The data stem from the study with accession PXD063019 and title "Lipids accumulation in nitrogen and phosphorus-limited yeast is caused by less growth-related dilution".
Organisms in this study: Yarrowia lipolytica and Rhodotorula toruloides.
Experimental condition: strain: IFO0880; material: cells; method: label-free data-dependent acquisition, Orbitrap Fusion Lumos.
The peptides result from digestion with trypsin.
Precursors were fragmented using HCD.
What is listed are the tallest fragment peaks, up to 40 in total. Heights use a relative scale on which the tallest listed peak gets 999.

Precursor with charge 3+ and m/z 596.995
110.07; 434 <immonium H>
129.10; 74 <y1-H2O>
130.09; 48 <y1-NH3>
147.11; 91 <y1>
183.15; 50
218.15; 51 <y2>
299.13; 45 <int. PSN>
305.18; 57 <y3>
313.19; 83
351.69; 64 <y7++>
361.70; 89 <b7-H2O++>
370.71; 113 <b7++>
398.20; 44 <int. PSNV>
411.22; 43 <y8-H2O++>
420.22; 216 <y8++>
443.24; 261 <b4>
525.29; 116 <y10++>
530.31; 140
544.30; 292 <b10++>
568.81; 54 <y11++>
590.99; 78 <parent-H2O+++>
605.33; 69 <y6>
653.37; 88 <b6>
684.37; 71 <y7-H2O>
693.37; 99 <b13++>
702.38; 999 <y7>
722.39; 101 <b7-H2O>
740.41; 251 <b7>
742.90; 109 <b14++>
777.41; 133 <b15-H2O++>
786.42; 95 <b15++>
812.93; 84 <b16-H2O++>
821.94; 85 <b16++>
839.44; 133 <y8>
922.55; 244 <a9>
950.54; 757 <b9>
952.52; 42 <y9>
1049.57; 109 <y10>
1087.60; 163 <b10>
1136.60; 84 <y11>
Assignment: RGTQPISPLHPSNVSAK [0.99]
PTMs: none
Theoretical neutral mass: 1787.9642 Da
Explained intensity: 96%
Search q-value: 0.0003
Neutral mass: 1787.963 Da